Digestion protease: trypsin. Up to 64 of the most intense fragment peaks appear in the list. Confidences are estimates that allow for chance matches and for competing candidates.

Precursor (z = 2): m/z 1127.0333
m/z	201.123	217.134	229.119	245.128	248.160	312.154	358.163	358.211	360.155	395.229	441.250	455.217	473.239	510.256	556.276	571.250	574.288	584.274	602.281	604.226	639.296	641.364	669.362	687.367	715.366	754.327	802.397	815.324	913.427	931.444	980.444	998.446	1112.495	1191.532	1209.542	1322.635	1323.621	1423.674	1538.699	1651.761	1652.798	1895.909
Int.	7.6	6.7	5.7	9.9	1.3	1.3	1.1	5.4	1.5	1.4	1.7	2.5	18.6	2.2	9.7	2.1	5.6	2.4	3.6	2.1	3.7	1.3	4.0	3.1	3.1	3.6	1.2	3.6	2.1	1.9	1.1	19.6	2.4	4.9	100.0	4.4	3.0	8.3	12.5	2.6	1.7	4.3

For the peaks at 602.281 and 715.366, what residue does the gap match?
The gap is 113.085, which matches leucine or isoleucine (L/I), residue mass 113.084.

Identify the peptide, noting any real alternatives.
{"DIEPFLDTIPNPFDEDFTK": "very high"}

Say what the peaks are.
1209.542 -> y10 | 998.446 -> y8 | 473.239 -> int. PFLD | 1538.699 -> y13 | 245.128 -> int. PF | 1423.674 -> y12 | 201.123 -> a2 | 217.134 -> int. PF-CO | 229.119 -> b2 | 574.288 -> a5 | 358.211 -> int. PFL | 1191.532 -> y10-H2O | 1322.635 -> y11 | 1895.909 -> y16 | 639.296 -> y5 | 754.327 -> y6 | 602.281 -> b5 | 687.367 -> a6 | 715.366 -> b6 | 455.217 -> b4 | 1112.495 -> y9 | 584.274 -> b5-H2O | 510.256 -> y4 | 604.226 -> int. PFDED | 913.427 -> b8-H2O | 571.250 -> int. PNPFD | 931.444 -> b8 | 360.155 -> int. PFD | 395.229 -> y3 | 248.160 -> y2 | 358.163 -> b3 | 980.444 -> y8-H2O